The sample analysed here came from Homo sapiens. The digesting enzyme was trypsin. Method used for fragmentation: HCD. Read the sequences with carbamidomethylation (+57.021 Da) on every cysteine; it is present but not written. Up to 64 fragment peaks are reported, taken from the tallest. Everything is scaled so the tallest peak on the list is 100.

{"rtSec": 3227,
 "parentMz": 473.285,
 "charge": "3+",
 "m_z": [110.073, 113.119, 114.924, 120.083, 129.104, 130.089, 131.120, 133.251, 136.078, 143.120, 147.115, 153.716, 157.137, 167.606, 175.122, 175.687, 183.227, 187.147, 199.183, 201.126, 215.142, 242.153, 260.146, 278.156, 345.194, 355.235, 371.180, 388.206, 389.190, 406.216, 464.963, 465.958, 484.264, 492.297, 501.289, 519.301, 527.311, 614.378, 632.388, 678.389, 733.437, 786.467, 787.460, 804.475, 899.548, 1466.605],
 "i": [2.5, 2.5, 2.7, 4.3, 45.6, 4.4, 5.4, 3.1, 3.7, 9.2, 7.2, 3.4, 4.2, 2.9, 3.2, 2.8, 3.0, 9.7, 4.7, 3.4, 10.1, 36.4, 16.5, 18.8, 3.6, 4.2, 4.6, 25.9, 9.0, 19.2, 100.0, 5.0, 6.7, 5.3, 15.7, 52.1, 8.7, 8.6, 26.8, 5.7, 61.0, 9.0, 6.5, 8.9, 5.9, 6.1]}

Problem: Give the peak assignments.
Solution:
ion	m/z
y1	147.115
y2	278.156
y3	406.216
y4	519.301
y5	632.388
y6	733.437
y7	804.475
b2	260.146
b4	501.289
b5	614.378
b7	786.467
b8	899.548
y1-H2O	129.104
y1-NH3	130.089
y3-H2O	388.206
y3-NH3	389.190
b4-NH3	484.264
TL-CO internal	187.147
TL internal	215.142
LQ internal	242.153

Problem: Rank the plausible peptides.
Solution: MKLQIATLLQMK
Probability correct: 0.99